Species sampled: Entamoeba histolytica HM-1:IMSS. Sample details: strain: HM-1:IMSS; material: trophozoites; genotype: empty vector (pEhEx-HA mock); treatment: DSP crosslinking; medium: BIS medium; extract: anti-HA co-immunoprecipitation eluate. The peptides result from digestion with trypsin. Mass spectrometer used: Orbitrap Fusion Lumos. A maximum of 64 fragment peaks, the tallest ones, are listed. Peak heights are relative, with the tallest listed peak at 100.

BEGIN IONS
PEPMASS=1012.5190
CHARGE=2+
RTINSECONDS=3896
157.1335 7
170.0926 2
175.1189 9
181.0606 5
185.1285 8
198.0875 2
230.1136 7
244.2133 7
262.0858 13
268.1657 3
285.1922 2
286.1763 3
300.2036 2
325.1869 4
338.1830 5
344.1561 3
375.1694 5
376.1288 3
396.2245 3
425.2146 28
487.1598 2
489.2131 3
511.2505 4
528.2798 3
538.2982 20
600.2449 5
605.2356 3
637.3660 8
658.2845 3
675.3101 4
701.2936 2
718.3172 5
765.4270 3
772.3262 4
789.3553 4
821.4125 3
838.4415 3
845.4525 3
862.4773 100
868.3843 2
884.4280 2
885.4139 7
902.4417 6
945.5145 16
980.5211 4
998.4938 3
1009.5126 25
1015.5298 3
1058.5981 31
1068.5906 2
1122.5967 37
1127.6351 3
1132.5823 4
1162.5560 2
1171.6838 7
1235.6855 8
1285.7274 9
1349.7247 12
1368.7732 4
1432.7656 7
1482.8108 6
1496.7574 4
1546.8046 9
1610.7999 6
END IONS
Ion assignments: 175.12 -> y1 | 338.18 -> y2 | 425.21 -> y3 | 538.30 -> y4 | 637.37 -> y5 | 765.43 -> y6 | 862.48 -> y7 | 1009.51 -> y8 | 1122.60 -> y9 | 1235.69 -> y10 | 1349.72 -> y11 | 1496.76 -> y12 | 1610.80 -> y13 | 185.13 -> b2 | 286.18 -> b3 | 528.28 -> b5 | 675.31 -> b6 | 789.36 -> b7 | 902.44 -> b8 | 1015.53 -> b9 | 1162.56 -> b10 | 845.45 -> y7-NH3 | 945.51 -> y8-CH4SO | 1058.60 -> y9-CH4SO | 1171.68 -> y10-CH4SO | 1285.73 -> y11-CH4SO | 1432.77 -> y12-CH4SO | 1546.80 -> y13-CH4SO | 268.17 -> b3-H2O | 396.22 -> b4-H2O | 511.25 -> b5-NH3 | 658.28 -> b6-NH3 | 772.33 -> b7-NH3 | 838.44 -> b8-CH4SO | 884.43 -> b8-H2O | 885.41 -> b8-NH3 | 998.49 -> b9-NH3 | 157.13 -> a2 | 980.52 -> prec-CH4SO++ | 230.11 -> TQ internal | 262.09 -> NM(+15.99) internal | 325.19 -> PQV internal | 344.16 -> TQN internal | 375.17 -> M(+15.99)NI internal | 376.13 -> NM(+15.99)N internal | 489.21 -> NM(+15.99)NI internal
Sequence: ALTQNM(+15.99)NILM(+15.99)PQVISYR (99%)
Formula: C87H146N24O27S2
Mass error: +0.2 ppm
Explained intensity: 88%
From protein: 3-ketoacyl-CoA synthase (EHI_158240, C4M2E3)
Protein positions: 363-379
Species: Entamoeba histolytica
Observed mass: 2023.023 Da
Order taken from the database: A1-L2